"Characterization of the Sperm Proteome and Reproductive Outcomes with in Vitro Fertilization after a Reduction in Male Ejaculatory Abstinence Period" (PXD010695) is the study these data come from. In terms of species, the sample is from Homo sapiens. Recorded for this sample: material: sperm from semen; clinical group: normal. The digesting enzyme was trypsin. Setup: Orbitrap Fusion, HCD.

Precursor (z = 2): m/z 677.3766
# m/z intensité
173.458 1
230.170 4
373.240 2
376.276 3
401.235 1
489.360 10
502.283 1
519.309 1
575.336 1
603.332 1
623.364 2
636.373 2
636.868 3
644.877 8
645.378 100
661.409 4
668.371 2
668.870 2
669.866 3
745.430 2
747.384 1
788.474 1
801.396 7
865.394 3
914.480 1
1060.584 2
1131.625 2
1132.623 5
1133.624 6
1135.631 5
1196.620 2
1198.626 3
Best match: [+229.1629]-GNTTM[+15.9949]DIK[+229.1629] (confidence 90%)
Monoisotopic mass: 1352.7375 Da | Precursor error: +0.8 ppm | Organism: Homo sapiens | Observed mass: 1352.739 Da | Order not fixed by the main ion series: G1-N2, M5-D6
Matched peaks: 376.28 [y1] | 489.36 [y2] | 401.24 [b2] | 502.28 [b3] | 603.33 [b4] | 865.39 [b6] | 788.47 [y5-CH4SO] | 801.40 [b6-CH4SO] | 914.48 [b7-CH4SO] | 373.24 [a2] | 575.34 [a4] | 645.38 [parent-CH4SO^2+] | 668.37 [parent-H2O^2+] | 668.87 [parent-NH3^2+] | 230.17 [whole tag]